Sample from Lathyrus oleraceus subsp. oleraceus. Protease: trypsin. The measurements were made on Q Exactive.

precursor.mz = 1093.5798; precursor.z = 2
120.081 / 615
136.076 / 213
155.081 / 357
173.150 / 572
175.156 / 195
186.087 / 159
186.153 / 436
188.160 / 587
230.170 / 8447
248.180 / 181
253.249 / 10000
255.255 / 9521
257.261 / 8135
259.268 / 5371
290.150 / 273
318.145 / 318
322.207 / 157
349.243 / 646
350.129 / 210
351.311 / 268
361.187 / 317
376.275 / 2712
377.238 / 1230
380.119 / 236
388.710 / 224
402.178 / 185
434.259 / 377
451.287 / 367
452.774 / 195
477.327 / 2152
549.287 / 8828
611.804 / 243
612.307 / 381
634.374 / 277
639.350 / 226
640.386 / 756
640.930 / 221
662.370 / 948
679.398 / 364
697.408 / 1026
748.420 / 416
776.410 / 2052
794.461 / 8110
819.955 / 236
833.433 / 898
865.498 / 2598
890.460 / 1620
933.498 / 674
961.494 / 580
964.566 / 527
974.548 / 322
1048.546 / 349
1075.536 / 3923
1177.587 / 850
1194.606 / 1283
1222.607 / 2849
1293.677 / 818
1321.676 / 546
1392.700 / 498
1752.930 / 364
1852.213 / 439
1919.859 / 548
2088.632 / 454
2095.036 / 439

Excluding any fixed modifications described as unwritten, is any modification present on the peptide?
Yes, the peptide bears a TMT 6/10/11-plex tag on the N-terminus and a TMT 6/10/11-plex tag on K17.

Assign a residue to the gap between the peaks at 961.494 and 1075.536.
Gap of 114.042 observed, consistent with residue mass 114.043 for asparagine (N).

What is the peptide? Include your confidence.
{"[+229.1629]-FGDLNGGANFVAPGYTK[+229.1629]": "90%"}

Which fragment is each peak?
{"120.08": "Imm-F", "136.08": "Imm-Y", "155.08": "internal-PG", "186.09": "internal-AN", "230.17": "tag ion", "318.15": "internal-PGY", "349.24": "a1+", "361.19": "internal-NFV", "376.28": "y1+", "377.24": "b1+", "434.26": "b2+", "477.33": "y2+", "549.29": "b3+", "634.37": "a4+", "640.39": "y3+", "662.37": "b4+", "679.40": "y4-H2O+", "697.41": "y4+", "748.42": "a5+", "776.41": "b5+", "794.46": "y5+", "833.43": "b6+", "865.50": "y6+", "890.46": "b7+", "933.50": "a8+", "961.49": "b8+", "964.57": "y7+", "1075.54": "b9+", "1194.61": "a10+", "1222.61": "b10+", "1293.68": "a11+", "1321.68": "b11+", "1392.70": "b12+"}

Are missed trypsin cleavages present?
No missed cleavages.

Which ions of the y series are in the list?
y1, y2, y3, y4, y5, y6 and y7.

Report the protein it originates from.
Probable aquaporin PIP-type 7a (TRG-31, P25794, Pisum sativum), residues 162 to 178.